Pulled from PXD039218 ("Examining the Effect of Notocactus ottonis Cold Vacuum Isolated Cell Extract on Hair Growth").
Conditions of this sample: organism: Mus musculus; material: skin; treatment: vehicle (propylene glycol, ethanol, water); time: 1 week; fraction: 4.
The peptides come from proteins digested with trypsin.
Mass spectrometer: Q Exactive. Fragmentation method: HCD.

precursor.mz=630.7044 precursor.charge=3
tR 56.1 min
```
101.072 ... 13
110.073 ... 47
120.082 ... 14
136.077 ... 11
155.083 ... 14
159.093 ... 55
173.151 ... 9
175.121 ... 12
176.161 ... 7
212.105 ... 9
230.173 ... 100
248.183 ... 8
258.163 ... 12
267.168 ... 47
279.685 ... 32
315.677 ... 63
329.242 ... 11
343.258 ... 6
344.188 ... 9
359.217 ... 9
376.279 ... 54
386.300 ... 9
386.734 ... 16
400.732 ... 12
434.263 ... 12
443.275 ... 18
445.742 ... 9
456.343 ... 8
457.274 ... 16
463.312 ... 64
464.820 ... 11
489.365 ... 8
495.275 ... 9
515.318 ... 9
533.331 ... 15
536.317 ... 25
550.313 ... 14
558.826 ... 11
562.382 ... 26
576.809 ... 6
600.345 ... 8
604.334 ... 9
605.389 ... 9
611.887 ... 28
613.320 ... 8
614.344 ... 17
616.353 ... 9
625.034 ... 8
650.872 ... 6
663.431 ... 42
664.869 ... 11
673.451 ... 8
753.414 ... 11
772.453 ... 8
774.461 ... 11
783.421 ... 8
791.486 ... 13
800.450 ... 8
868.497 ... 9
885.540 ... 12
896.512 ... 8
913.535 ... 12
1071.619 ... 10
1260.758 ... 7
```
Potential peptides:
1. [TMT6plex]-ERN[Deamidated]GILWQTVSK[TMT6plex] (confident)
Modified residues: a TMT 6/10/11-plex tag on the N-terminus, deamidation on N3 and a TMT 6/10/11-plex tag on K12; Theoretical neutral mass: 1889.0776 Da; Precursor mass error: +7.3 ppm; Explained intensity: 55%; Bonds covered: 11 of 11; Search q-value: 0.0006; Precursor neutral mass: 1889.091 Da
Peak labels: y1 (376.28), y2 (463.31), y3 (562.38), y4 (663.43), y5 (791.49), y9 (1260.76), b1 (359.22), b2 (515.32), b2++ (258.16), b3++ (315.68), b4++ (344.19), b5 (800.45), b5++ (400.73), b6 (913.54), b6++ (457.27), b7++ (550.31), b8++ (614.34), b9++ (664.87), y5-NH3 (774.46), b3-NH3 (613.32), b5-NH3 (783.42), b6-NH3 (896.51), a6 (885.54), precursor-NH3+++ (625.03), immonium Q (101.07), immonium W (159.09), intact tag (230.17)